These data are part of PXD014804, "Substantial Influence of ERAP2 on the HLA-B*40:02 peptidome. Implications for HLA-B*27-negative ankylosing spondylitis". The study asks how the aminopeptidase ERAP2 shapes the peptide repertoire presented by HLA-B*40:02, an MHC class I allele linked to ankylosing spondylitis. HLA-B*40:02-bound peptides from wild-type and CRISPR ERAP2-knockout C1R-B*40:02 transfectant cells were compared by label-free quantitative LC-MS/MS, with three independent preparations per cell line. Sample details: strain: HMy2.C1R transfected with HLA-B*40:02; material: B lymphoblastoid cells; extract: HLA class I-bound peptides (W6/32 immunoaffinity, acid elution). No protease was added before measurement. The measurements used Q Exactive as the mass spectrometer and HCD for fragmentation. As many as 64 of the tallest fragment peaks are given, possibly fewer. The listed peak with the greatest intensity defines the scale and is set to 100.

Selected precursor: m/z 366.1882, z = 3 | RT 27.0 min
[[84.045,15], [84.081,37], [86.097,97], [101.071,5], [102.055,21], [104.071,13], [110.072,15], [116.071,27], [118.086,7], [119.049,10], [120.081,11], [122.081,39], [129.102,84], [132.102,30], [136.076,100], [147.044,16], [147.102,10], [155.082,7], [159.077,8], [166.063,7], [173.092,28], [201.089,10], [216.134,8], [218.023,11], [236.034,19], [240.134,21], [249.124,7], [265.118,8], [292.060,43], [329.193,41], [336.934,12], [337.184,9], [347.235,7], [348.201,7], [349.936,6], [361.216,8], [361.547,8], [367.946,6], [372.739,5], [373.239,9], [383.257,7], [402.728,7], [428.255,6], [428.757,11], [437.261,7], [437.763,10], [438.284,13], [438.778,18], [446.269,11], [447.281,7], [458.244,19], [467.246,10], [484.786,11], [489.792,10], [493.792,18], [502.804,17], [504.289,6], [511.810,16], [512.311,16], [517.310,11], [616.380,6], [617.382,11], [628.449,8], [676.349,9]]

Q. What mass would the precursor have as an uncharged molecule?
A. A neutral mass of 1095.543 Da follows from (m/z − 1.00728) × 3.

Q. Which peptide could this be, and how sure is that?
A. YEKAEESKL
Assignment confidence: fairly high

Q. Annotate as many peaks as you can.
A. 132.102 (y1), 347.235 (y3), 676.349 (y6), 402.728 (y7²⁺), 467.246 (y8²⁺), 458.244 (y8-H2O²⁺), 265.118 (a2), 84.045 (imm(E-H2O)), 84.081 (imm(K-NH3)), 86.097 (imm(L/I)), 102.055 (imm(E)), 136.076 (imm(Y))